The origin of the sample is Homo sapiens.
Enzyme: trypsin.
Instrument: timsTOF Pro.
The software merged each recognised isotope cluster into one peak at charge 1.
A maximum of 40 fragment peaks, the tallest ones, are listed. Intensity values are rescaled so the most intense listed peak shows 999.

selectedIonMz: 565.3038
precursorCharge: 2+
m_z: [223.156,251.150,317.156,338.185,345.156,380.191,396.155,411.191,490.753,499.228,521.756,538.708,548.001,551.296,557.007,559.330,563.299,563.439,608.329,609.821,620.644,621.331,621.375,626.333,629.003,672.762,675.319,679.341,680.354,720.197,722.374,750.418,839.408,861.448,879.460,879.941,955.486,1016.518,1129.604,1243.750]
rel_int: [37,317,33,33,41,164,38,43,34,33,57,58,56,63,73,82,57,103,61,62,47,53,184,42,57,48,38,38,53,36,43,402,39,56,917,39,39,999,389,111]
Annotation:
338.185: y2
621.375: y5
750.418: y6
879.460: y7
1016.518: y8
251.150: b2
380.191: b3
679.341: b6
955.486: b8
861.448: y7-H2O
223.156: a2
1129.604: parent
396.155: int HEE
Putative IDs:
  LHEEGIIYR (confidence 99%)
Mods: none
Calculated monoisotopic mass: 1128.5928 Da
Intensity explained: 71%
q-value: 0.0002
Source protein: Valine--tRNA ligase (VARS1, P26640)
Location: 462-470
Neutral mass: 1128.593 Da